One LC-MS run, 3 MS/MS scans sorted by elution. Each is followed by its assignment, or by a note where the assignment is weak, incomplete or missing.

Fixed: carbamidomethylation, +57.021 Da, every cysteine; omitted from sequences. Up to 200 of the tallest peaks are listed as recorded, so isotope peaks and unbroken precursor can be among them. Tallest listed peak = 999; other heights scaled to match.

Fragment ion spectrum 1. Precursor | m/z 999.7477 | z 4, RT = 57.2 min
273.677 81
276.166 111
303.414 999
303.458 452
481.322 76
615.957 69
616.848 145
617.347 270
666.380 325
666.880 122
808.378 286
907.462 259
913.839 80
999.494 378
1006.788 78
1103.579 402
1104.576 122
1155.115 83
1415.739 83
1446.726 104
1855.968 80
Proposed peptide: RRHAQLLLEDVPEEQLQQQM[Oxidation]ESSEPVVTSQTDTR picked at isotope +2
Estimated confidence: 0.55
Ion assignments: y2 276.166, b10(2+) 616.848, b10(2+) iso1 617.347, b11(2+) 666.380, b11(2+) iso1 666.880, y7 808.378, y8 907.462, y10 1103.579, y10 iso1 1104.576

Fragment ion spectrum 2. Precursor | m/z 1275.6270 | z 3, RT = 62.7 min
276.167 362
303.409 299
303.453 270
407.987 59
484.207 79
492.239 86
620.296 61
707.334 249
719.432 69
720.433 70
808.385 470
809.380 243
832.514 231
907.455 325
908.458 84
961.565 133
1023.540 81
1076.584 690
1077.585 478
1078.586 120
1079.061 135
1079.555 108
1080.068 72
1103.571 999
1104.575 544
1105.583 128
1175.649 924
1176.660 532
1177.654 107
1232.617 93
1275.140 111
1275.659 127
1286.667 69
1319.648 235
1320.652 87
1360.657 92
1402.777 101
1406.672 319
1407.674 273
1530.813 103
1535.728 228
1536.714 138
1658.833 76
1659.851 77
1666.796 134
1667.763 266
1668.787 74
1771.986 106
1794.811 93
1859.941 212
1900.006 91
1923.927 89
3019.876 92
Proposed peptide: RHAQLLLEDVPEEQLQQ[Deamidated]QMESSEPVVTSQTDTR picked at isotope +2
Estimated confidence: 0.40
Lower-ranked matches: RHAQLLLEDVPEEQLQ[Deamidated]QQMESSEPVVTSQTDTR picked at isotope +2 (prob. 0.15); RHAQLLLEDVPEEQLQQQMESSEPVVTSQTDTR picked at isotope +3 (prob. 0.15); RHAQLLLEDVPEEQLQQQ[Deamidated]MESSEPVVTSQTDTR picked at isotope +2 (prob. 0.15)
Deamidation and a 13C precursor both add about 1 Da.
Ion assignments, assuming the first: y2 276.167, int. PEEQ 484.207, y4 492.239, y5 620.296, y6 707.334, b6 719.432, b6 iso1 720.433, y7 808.385, b7 832.514, y8 907.455, y8 iso1 908.458, b8 961.565, b9 1076.584, b9 iso1 1077.585, b9 iso2 1078.586, b18(2+) 1079.061, b18(2+) iso1 1079.555, y10 1103.571, y10 iso1 1104.575, y10 iso2 1105.583, b10 1175.649, b10 iso1 1176.660, b10 iso2 1177.654, y11 1232.617, y12 1319.648, y12 iso1 1320.652, b23(2+) 1360.657, y13 1406.672, y13 iso1 1407.674, b13 1530.813, y14 1535.728, b14 1658.833, y16 1794.811, b16 1900.006

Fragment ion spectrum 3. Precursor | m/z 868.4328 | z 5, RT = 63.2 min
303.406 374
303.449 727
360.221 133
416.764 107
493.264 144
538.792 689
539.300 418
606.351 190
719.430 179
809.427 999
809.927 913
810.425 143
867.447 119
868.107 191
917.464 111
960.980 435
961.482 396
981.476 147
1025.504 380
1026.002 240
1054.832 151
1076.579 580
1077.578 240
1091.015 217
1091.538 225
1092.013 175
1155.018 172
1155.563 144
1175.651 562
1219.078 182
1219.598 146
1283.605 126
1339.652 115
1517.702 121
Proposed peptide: RHAQLLLEDVPEEQLQQQMESSEPVVTSQTDTRMNLR picked at isotope +2
Estimated confidence: 0.80
Lower-ranked matches: RHAQLLLEDVPEEQLQ[Deamidated]QQMESSEPVVTSQTDTRMNLR picked at isotope +1 (prob. 0.05)
Deamidation and a 13C precursor both add about 1 Da.
Ion assignments, assuming the first: b6(2+) 360.221, b7(2+) 416.764, b4 493.264, b9(2+) 538.792, b5 606.351, b6 719.430, y14(2+) 809.427, y14(2+) iso1 809.927, y14(2+) iso2 810.425, y16(2+) 917.464, y17(2+) 960.980, y17(2+) iso1 961.482, y18(2+) 1025.504, y18(2+) iso1 1026.002, b9 1076.579, b9 iso1 1077.578, y19(2+) 1091.015, b10 1175.651, y21(2+) 1219.078, y23(2+) 1339.652

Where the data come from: The sample was sourced from Drosophila virilis. Recorded for this sample: treatment: FLAG pull-down of MSL2vir-FLAG; extract: anti-FLAG affinity purification, on-bead tryptic digest. Enzymatic digestion was performed using trypsin. Tandem mass spectra were obtained on Q Exactive HF by means of HCD fragmentation.